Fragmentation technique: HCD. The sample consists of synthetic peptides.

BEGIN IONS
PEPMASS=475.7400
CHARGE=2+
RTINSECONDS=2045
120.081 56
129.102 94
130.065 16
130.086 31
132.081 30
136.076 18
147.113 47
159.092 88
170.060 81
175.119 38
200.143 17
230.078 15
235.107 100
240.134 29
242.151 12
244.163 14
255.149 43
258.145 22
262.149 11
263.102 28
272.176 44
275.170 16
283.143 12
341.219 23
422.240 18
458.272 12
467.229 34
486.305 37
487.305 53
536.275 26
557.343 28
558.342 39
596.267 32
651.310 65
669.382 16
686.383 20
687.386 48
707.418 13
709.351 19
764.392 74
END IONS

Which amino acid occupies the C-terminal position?
K, lysine.

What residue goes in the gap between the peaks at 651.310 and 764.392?
The gap amounts to 113.082; the matching residue is leucine or isoleucine (L/I) at residue mass 113.084.

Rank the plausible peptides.
WLDNFQK (99%)

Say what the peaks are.
120.081,imm F
129.102,y1-H2O
130.086,y1-NH3
147.113,y1
159.092,imm W
258.145,y2-NH3
272.176,a2
275.170,y2
422.240,y3
467.229,precursor-NH3++
651.310,y5
764.392,y6

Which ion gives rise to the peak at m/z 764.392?
m/z 764.392 represents y6, namely the last 6 residues (LDNFQK), charge 1+.

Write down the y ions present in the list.
y1, y2, y3, y5 and y6.